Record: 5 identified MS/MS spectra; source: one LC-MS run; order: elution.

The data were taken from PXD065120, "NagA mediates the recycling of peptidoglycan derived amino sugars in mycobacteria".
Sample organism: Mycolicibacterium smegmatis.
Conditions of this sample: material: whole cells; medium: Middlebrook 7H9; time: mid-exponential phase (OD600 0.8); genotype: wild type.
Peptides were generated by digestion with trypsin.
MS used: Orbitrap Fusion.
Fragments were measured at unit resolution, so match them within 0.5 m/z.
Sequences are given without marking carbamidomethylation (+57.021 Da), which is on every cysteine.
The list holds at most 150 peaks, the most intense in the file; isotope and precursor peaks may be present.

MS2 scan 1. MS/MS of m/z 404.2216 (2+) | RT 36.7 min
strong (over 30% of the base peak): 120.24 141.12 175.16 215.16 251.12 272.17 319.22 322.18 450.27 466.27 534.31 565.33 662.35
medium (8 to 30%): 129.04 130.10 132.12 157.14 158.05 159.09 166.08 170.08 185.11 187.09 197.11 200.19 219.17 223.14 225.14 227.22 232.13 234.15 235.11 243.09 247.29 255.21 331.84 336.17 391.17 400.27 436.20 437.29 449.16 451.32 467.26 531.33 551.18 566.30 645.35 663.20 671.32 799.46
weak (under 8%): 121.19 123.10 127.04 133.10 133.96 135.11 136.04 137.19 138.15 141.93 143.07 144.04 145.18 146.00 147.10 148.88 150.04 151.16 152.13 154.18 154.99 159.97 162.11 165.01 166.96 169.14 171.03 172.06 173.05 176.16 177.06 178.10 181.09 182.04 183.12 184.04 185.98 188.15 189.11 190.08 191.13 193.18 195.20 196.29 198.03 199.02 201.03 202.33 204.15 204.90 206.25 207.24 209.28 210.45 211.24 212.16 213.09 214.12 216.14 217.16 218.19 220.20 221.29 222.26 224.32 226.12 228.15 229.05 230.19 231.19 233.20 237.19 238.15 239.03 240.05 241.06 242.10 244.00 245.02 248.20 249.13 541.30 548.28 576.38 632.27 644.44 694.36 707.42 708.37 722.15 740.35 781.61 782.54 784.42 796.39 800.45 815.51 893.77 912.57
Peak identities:
| m/z | ion |
|---|---|
| 120.24 | F immonium |
| 157.14 | y1-H2O |
| 158.05 | y1-NH3 |
| 175.16 | y1 |
| 215.16 | a2 |
| 225.14 | b2-H2O |
| 232.13 | y2 |
| 243.09 | b2 |
| 319.22 | y3 |
| 449.16 | y4-NH3 |
| 466.27 | y4 |
| 467.26 | y4 isotope |
| 565.33 | y5 |
| 566.30 | y5 isotope |
| 576.38 | b5 |
Candidate: ELVFSGR
Certainty: almost certain, 98%
Source protein: Probable enoyl-CoA hydratase EchA17 (echA17, I7FF54)
Protein positions: 162-168

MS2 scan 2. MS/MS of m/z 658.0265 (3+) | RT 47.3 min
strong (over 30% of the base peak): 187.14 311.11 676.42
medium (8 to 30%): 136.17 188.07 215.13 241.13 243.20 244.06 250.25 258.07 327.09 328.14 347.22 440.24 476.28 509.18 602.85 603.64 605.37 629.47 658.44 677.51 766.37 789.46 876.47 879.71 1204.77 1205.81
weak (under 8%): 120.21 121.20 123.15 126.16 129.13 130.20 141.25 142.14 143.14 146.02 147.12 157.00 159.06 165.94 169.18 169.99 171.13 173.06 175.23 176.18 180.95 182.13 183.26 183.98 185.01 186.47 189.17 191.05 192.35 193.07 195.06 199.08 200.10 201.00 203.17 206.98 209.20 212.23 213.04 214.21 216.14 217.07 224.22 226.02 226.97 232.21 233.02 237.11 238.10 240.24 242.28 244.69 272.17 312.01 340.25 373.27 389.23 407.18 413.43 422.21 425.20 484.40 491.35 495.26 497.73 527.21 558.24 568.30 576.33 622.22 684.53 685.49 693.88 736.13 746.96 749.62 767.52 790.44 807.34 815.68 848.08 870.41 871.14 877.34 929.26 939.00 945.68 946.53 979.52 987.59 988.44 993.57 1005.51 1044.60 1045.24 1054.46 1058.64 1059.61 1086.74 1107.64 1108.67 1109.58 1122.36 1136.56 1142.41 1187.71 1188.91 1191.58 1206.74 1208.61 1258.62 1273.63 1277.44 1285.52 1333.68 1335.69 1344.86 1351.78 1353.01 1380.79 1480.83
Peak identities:
| m/z | ion |
|---|---|
| 120.21 | F immonium |
| 129.13 | y1-H2O |
| 136.17 | Y immonium |
| 147.12 | y1 |
| 187.14 | a2 |
| 215.13 | b2 |
| 243.20 | y2-NH3 |
| 311.11 | b5++ |
| 373.27 | y3 |
| 440.24 | b4-H2O |
| 602.85 | y10++ |
| 629.47 | y5 |
| 676.42 | y11++ |
| 766.37 | y6 |
| 767.52 | y6 isotope |
| 879.71 | y14++ |
| 979.52 | b8 |
| 1204.77 | y10 |
| 1205.81 | y10 isotope |
| 1351.78 | y11 |
Candidate: TLENYFPNKVHQQLIK
Certainty: almost certain, 99%
Source protein: Small ribosomal subunit protein uS9 (rpsI, A0QSP9)
Protein positions: 54-69

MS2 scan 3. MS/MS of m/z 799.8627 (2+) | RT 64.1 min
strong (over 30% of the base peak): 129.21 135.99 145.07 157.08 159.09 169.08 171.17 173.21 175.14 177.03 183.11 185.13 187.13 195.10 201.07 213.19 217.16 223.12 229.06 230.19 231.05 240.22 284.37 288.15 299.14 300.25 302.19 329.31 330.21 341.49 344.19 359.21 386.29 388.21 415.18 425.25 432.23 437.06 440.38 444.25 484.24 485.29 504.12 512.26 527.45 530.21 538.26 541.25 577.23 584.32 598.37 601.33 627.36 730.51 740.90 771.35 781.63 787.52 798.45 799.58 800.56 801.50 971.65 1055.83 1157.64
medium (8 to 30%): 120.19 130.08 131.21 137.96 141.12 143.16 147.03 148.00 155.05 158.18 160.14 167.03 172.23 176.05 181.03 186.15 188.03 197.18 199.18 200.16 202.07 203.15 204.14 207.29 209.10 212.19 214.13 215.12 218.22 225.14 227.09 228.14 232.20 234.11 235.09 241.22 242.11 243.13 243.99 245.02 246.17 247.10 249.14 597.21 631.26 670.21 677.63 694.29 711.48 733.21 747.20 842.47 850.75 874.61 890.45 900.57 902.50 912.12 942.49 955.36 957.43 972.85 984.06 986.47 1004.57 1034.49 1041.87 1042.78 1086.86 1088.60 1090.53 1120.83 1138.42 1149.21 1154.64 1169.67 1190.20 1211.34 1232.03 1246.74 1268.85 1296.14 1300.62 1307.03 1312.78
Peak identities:
| m/z | ion |
|---|---|
| 135.99 | Y immonium |
| 177.03 | y2 |
| 201.07 | a2 |
| 229.06 | b2 |
| 234.11 | y3 |
| 344.19 | b3 |
| 425.25 | b4-H2O |
| 512.26 | b5-H2O |
| 530.21 | b5 |
| 601.33 | b6 |
| 771.35 | y8 |
Candidate: IDDVSAAGVSYADTGSA
Certainty: highly likely, 90%
Source protein: Pyruvate dehydrogenase E1 component (aceE, A0R0B0)
Protein positions: 913-929

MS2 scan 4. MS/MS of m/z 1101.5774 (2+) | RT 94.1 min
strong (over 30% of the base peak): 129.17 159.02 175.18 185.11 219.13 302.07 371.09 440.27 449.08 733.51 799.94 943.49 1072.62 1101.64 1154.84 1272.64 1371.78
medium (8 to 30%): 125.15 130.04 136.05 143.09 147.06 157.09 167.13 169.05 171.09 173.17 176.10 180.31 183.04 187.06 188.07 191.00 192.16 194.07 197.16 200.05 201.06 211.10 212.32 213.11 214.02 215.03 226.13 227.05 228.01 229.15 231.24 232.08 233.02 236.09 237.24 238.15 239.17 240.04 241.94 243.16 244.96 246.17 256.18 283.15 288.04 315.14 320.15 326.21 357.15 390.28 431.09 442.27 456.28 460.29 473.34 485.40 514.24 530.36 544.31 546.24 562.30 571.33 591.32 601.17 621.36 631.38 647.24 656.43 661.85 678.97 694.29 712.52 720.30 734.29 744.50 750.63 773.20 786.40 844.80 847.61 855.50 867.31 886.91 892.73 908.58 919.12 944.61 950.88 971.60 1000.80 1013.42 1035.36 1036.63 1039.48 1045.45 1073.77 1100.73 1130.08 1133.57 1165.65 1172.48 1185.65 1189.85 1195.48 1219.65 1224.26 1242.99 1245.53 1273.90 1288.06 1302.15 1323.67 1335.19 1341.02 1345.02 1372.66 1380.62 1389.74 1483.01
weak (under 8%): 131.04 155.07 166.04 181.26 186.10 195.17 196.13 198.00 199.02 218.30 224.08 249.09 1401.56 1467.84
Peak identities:
| m/z | ion |
|---|---|
| 136.05 | Y immonium |
| 175.18 | y1 |
| 191.00 | a2 |
| 219.13 | b2 |
| 302.07 | b3-H2O |
| 320.15 | b3 |
| 431.09 | b4-H2O |
| 449.08 | b4 |
| 473.34 | y4 |
| 544.31 | b5-H2O |
| 562.30 | b5 |
| 621.36 | a6 |
| 631.38 | b6-H2O |
| 720.30 | b7 |
| 733.51 | y6 |
| 943.49 | y8 |
| 944.61 | y8 isotope |
| 1072.62 | y9 |
| 1073.77 | y9 isotope |
| 1185.65 | y10 |
| 1272.64 | y11 |
| 1483.01 | y13 |
Candidate: M[Oxidation]ATELSAPISLEPLPYQVAR
Certainty: almost certain, 99%
Source protein: Peptide chain release factor 3 (prfC, I7F834)
Protein positions: 476-495

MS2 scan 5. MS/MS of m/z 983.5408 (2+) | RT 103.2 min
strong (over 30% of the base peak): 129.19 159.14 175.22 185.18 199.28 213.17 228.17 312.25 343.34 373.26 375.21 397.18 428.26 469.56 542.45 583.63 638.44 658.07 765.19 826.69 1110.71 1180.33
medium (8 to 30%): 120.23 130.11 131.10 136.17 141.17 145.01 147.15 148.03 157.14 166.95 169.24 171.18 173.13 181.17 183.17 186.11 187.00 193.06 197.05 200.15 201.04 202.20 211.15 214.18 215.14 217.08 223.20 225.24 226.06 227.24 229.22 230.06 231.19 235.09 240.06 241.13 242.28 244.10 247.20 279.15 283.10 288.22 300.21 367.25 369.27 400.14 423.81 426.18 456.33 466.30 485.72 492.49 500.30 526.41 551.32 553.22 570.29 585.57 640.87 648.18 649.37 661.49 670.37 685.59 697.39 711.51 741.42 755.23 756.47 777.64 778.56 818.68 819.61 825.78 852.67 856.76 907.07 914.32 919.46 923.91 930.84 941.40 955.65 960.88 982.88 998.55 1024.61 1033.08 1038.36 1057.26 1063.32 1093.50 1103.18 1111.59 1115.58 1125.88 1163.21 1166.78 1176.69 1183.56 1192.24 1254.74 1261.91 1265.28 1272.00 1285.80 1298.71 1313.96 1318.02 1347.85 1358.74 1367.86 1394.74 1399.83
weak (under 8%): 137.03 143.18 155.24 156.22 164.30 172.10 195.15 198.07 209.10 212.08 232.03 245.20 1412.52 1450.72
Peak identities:
| m/z | ion |
|---|---|
| 129.19 | y1-H2O |
| 145.01 | a2 |
| 147.15 | y1 |
| 155.24 | b2-H2O |
| 156.22 | b2-NH3 |
| 173.13 | b2 |
| 343.34 | b4 |
| 373.26 | y3 |
| 456.33 | b5 |
| 553.22 | b6-H2O |
| 638.44 | y6 |
| 852.67 | y8 |
| 1110.71 | y10 |
| 1111.59 | y10 isotope |
Candidate: TALGLDADVEELTPPALIK
Certainty: highly likely, 90%
Source protein: NAD-specific glutamate dehydrogenase (gdh, A0R1C2)
Protein positions: 1043-1061